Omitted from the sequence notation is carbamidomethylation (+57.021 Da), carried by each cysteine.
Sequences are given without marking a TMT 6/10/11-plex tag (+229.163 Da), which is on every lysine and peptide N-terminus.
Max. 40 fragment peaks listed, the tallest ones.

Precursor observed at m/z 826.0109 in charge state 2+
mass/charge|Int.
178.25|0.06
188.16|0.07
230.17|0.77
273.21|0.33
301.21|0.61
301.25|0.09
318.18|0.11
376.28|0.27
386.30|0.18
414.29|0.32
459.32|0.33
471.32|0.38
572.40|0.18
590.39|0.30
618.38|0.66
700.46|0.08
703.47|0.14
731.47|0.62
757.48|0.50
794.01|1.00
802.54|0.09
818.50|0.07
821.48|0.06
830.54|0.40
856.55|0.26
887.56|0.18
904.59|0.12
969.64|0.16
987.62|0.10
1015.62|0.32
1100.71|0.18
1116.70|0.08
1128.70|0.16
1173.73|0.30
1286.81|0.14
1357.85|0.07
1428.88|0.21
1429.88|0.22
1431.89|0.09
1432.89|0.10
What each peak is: tag ion 230.17, a1 273.21, b1 301.21, int(IGF) 318.18, y1 376.28, a2 386.30, b2 414.29, y2-CH4SO 459.32, b3 471.32, y3-CH4SO 572.40, a4 590.39, b4 618.38, y4-CH4SO 700.46, a5 703.47, b5 731.47, y5-CH4SO 757.48, prec-CH4SO 2+ 794.01, a6 802.54, y5 821.48, b6 830.54, y6-CH4SO 856.55, b7 887.56, y7-CH4SO 969.64, a8 987.62, b8 1015.62, a9 1100.71, y8-CH4SO 1116.70, b9 1128.70, y9-CH4SO 1173.73, y10-CH4SO 1286.81
ID: AIGFLVGQIM[+15.9949]K (99%)
Modified residues: oxidation on M10
Chemical formula: C71[13C]8H133N15[15N]2O18S
Error: +7.8 ppm
Share of listed intensity explained: 89%
Bond coverage: 10 of 10
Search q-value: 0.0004
From protein: Aspartyl/glutamyl-tRNA(Asn/Gln) amidotransferase subunit B (gatB, B8FP47)
Taxon: Desulfitobacterium hafniense
Neutral mass: 1650.007 Da
Order not fixed by the main ion series: none

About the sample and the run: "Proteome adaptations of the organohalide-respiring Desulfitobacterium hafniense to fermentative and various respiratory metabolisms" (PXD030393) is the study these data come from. The origin of the sample is Desulfitobacterium hafniense DCB-2. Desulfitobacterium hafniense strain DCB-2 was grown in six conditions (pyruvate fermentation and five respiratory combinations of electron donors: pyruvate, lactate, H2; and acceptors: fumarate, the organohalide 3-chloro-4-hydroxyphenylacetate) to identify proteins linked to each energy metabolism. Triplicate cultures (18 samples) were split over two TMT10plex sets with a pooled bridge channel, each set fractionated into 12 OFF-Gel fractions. Experimental condition: strain: DCB-2; material: cells; extract: OFF-Gel peptide fraction; fraction: 12. For digestion, trypsin was used. The mass spectrometer used was Orbitrap Fusion Lumos, with HCD as the fragmentation method.